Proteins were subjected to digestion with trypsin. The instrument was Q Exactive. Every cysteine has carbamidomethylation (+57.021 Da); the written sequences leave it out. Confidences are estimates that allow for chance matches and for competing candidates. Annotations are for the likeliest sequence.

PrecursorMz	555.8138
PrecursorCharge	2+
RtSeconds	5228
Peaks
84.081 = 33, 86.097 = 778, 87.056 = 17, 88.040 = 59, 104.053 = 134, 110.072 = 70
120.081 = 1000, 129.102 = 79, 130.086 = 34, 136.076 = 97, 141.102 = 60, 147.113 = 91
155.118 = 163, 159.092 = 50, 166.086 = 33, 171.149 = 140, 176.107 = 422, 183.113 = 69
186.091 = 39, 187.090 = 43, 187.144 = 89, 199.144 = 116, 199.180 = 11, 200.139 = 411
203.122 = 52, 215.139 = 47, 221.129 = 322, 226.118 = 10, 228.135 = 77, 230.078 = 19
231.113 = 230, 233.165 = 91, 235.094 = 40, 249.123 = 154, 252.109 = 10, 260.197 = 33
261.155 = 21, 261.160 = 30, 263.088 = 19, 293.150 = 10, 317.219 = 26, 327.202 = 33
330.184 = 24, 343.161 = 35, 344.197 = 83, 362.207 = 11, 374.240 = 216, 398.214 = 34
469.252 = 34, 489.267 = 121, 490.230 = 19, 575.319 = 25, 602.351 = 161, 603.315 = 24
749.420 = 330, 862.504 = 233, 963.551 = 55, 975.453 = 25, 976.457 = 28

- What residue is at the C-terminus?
  Lysine, symbol K.

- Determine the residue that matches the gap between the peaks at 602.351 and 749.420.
  The gap comes to 147.069. The residue that fits is phenylalanine (F), residue mass 147.068.

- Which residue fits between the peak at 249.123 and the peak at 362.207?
  Between the peaks lies a gap of 113.084, matching leucine or isoleucine (L/I), for which the residue mass is 113.084.

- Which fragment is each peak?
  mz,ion
147.113,y1
260.197,y2
317.219,y3
374.240,y4
489.267,y5
602.351,y6
749.420,y7
862.504,y8
963.551,y9
249.123,b2
362.207,b3
129.102,y1-H2O
130.086,y1-NH3
231.113,b2-H2O
344.197,b3-H2O
221.129,a2
187.144,int TL-CO
215.139,int TL
230.078,int DGG
233.165,int LF-CO
261.160,int LF
343.161,int LDGG
84.081,imm K-NH3
86.097,imm L/I
88.040,imm D
120.081,imm F

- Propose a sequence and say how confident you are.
  FTLFLDGGLK
Confidence: 99%
Competing matches: nothing close
Probable second peptide in the scan: NIVVMMYDDIAHNK [z=3] - b2 228.135, y2 261.155, b3 327.202, y3 398.214, y4 469.252, y8 975.453